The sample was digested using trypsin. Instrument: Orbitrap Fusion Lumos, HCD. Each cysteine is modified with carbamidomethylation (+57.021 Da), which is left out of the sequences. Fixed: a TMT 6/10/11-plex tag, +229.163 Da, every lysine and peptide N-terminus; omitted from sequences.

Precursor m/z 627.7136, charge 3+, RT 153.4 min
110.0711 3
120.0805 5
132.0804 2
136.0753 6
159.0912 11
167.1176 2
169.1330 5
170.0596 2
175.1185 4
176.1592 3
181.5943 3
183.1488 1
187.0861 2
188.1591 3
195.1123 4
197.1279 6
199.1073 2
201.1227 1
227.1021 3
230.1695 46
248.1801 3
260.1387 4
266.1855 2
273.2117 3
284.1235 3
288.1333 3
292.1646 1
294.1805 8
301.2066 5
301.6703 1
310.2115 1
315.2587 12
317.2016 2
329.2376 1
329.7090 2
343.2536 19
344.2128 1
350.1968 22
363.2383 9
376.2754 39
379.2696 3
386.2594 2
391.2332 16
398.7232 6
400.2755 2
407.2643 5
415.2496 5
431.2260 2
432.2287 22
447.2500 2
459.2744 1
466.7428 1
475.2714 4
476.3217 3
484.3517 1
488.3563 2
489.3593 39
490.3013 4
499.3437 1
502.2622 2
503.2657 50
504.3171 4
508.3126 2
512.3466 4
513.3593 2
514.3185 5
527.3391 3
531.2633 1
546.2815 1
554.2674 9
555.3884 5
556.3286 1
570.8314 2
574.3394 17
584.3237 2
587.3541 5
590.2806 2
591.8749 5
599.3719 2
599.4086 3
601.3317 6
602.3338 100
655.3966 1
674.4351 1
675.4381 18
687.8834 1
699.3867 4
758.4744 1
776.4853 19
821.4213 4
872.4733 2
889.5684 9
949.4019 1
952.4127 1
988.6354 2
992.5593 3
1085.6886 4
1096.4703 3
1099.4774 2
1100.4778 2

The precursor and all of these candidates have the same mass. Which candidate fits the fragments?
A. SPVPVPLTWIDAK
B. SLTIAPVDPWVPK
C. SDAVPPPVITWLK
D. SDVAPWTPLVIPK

Answer: C

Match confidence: 99%
Ion assignments:
W immonium 159.0912
internal PP-CO 167.1176
internal VP-CO 169.1330
internal PP 195.1123
internal VP 197.1279
intact tag 230.1695
internal TW-CO 260.1387
internal TW 288.1333
internal PPP 292.1646
internal VPP 294.1805
internal PVI 310.2115
b1 317.2016
y3-NH3(2+) 329.7090
y1 376.2754
internal VPPP 391.2332
internal PPVI 407.2643
b2 432.2287
a3 475.2714
y2 489.3593
b3 503.2657
internal PPPVI 504.3171
internal PPVIT 508.3126
a4 574.3394
b4-H2O 584.3237
y8(2+) 591.8749
b4 602.3338
y3 675.4381
b5 699.3867
y4-H2O 758.4744
y4 776.4853
y5 889.5684
y6 988.6354
b8 992.5593
y7 1085.6886